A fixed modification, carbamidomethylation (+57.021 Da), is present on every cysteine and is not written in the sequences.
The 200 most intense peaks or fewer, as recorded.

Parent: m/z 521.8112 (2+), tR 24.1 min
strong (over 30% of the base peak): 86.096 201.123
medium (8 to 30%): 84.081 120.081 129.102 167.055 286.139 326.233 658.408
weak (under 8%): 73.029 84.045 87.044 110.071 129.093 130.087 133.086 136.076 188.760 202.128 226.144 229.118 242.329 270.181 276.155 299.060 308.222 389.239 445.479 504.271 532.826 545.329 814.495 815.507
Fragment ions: 84.045 is E-18 immonium; 84.081 is K-17 immonium; 86.096 is L/I immonium; 129.102 is y1-18; 130.087 is y1-17; 201.123 is a2; 202.128 is a2 M+1; 229.118 is b2; 270.181 is LGV internal; 276.155 is y2; 286.139 is b3; 389.239 is y3; 545.329 is y5; 658.408 is y6; 814.495 is y8; 815.507 is y8 M+1
Putative peptide: DLGVLGVLEK
Estimated probability: 0.99
Mods: none
Calculated monoisotopic mass: 1041.6070 Da
Precursor mass error: +0.8 ppm
Intensity explained: 72%
Backbone bonds with an ion: 6 of 9
Order not fixed by the main ion series: D1-L2, G6-V7, E9-K10

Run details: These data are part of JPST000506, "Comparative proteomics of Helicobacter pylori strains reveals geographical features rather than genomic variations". Conditions of this sample: organism: Helicobacter pylori. The digest was prepared with trypsin.